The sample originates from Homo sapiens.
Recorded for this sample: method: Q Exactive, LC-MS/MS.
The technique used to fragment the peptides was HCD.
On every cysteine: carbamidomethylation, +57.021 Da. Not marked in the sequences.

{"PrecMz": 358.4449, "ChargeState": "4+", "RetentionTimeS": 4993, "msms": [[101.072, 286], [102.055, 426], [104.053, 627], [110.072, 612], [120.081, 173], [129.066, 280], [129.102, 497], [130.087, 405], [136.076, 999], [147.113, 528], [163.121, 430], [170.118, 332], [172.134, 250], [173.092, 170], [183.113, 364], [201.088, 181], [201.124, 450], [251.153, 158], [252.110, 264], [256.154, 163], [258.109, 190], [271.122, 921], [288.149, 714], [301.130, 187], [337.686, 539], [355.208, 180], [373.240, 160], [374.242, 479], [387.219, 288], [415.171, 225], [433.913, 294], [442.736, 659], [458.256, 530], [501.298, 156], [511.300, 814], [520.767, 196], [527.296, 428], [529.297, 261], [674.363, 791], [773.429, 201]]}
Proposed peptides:
1) MRIGAEVYHNLK | 0.99
Molecular formula: C63H103N19O17S; Share of listed intensity explained: 84%; Bond coverage: 10 of 11; Organism: Homo sapiens; Measured neutral mass: 1429.750 Da
Interpreted peaks:
101.072 → internal GA-CO
102.055 → Imm-E
104.053 → Imm-M
110.072 → Imm-H
129.066 → internal GA
129.102 → y1-H2O
130.087 → y1-NH3
136.076 → Imm-Y
147.113 → y1
173.092 → internal AE-CO
201.088 → internal AE
201.124 → b3^2+
252.110 → internal HN
256.154 → y4^2+
258.109 → internal GAE
271.122 → b2-NH3
288.149 → b2
301.130 → internal YH
337.686 → y5^2+
373.240 → a3
374.242 → y3
387.219 → y6^2+
415.171 → internal YHN
433.913 → y11^3+
442.736 → y7-H2O^2+
458.256 → b4
501.298 → a5
511.300 → y4
529.297 → b5
674.363 → y5
773.429 → y6